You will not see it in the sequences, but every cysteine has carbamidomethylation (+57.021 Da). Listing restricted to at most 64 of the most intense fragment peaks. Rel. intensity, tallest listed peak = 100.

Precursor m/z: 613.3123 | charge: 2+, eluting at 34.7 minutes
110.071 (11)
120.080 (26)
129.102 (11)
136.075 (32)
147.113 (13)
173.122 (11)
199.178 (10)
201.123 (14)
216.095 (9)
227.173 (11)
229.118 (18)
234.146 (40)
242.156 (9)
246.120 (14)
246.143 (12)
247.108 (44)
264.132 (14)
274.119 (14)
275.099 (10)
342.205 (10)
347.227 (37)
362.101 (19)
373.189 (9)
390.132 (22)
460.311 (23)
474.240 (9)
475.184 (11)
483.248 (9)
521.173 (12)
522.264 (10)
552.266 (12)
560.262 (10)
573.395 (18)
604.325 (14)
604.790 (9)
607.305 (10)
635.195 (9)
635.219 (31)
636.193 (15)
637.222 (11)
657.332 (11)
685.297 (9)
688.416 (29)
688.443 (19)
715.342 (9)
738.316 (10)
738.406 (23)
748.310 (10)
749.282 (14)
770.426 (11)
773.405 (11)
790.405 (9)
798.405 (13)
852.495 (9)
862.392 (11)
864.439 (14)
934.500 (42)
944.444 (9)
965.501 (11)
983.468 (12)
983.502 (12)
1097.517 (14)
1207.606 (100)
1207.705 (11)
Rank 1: QYDMDILLSK (prob. 99%)
PTMs: none; Molecular formula: C54H88N12O18S; Matched intensity: 40%; From protein: Thioredoxin-like protein 1, variant 2 (TXNL1_1, A0A6A5DJH8); Observed mass: 1224.610 Da; Order not fixed by the main ion series: Q1-Y2, D3-M4
Ions assigned:
129.102,y1-H2O
136.075,imm Y
147.113,y1
234.146,y2
264.132,a2
274.119,b2-H2O
275.099,b2-NH3
347.227,y3
362.101,internal DMD
390.132,b3-NH3
460.311,y4
475.184,internal DMDI
521.173,b4-NH3
573.395,y5
604.790,p-NH3++
635.219,b5-H2O
636.193,b5-NH3
688.416,y6
748.310,b6-H2O
749.282,b6-NH3
934.500,y8

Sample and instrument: The sample was prepared from Schistosoma haematobium. Adult/egg ES from 72 h serum-free Basch culture, tegument by freeze/thaw/vortex, SEA by urea/SDS lysis; OFFGEL fractionation (24 fractions) or in-solution trypsin digest; C18 nanoLC, TripleTOF 5600 DDA (IDA, top 20). Recorded for this sample: strain: Egyptian strain. Peptides were produced with trypsin as the protease. Data acquired on TripleTOF 5600.